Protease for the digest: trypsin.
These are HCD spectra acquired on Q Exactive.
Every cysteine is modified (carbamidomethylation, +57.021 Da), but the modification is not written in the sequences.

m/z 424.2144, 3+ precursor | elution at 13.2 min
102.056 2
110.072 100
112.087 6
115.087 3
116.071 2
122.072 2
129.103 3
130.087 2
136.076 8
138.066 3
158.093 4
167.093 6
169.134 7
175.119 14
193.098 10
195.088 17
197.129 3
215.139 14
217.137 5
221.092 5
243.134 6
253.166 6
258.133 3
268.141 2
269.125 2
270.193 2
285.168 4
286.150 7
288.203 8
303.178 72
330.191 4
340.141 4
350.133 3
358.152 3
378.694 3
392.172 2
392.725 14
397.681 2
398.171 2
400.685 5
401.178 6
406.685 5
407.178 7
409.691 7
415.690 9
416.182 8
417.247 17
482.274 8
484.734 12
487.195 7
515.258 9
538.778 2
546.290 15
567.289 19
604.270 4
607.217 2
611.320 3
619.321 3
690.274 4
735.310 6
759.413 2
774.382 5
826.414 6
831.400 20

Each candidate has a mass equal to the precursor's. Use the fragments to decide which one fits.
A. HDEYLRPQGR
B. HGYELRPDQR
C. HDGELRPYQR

Option B. b and y ions that find a matching peak: 2 for A, 12 for B and 4 for C.

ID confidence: confident
Matched peaks: 110.072 (imm(H)), 303.178 (y2), 567.289 (y9 2+), 195.088 (b2), 175.119 (y1), 215.139 (int. EL-CO), 392.725 (y6 2+), 484.734 (b8 2+), 193.098 (int. GY-CO), 515.258 (y4), 482.274 (int. LRPD), 136.076 (imm(Y)), 487.195 (b4), 286.150 (y2-NH3), 243.134 (int. EL), 167.093 (a2), 112.087 (imm(R-NH3)), 401.178 (y3-NH3), 221.092 (int. GY), 340.141 (b3-H2O), 158.093 (y1-NH3), 285.168 (y2-H2O), 378.694 (b6 2+), 358.152 (b3), 350.133 (int. GYE), 258.133 (y4 2+), 102.056 (imm(E)), 538.778 (y8 2+), 270.193 (int. LR)